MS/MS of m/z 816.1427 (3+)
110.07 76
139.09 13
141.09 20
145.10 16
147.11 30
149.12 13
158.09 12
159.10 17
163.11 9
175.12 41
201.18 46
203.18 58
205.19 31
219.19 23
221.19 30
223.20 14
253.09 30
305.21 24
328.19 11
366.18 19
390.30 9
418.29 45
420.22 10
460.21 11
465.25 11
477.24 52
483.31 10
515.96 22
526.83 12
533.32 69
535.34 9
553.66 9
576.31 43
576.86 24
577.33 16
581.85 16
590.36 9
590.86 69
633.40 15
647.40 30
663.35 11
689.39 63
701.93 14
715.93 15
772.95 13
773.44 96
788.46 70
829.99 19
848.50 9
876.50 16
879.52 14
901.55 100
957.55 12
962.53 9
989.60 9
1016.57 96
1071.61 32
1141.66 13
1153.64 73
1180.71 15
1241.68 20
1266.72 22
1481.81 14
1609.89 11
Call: (+304.21)-LDK(+304.21)SQIHDIVLVGGSTR
Confidence: secure
Chemical formula: C93[13C]14H184N30[15N]2O32
Calculated mass: 2445.4165 Da
Mass error: -4.2 ppm
Matched intensity: 66%
Protein: Heat shock protein 70kDa protein 8 (HSPA8, J7F3B7)
Stretches of unproven order: G14-T16
Assigned peaks:
110.07 → Imm-H
158.09 → y1-NH3
175.12 → y1
253.09 → int. HD
366.18 → int. IHD
390.30 → a1
418.29 → b1
420.22 → y4
460.21 → y5-NH3
465.25 → int. HDIV
477.24 → y5
483.31 → b3^2
526.83 → b4^2
533.32 → b2
576.31 → y6
577.33 → y11^2
581.85 → b5-H2O^2
590.86 → b5^2
647.40 → b6^2
689.39 → y7
715.93 → b7^2
773.44 → b8^2
788.46 → y8
829.99 → b9^2
879.52 → b10^2
901.55 → y9
957.55 → y15^2
1016.57 → y10
1153.64 → y11
1180.71 → b5
1266.72 → y12
1481.81 → y14

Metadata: Sample: Capra hircus. The sample: strain: Anhui white goat; material: ovary; itraq mix: prepubertal and pubertal ovaries. Proteolytic enzyme: trypsin. Source instrument: Q Exactive HF.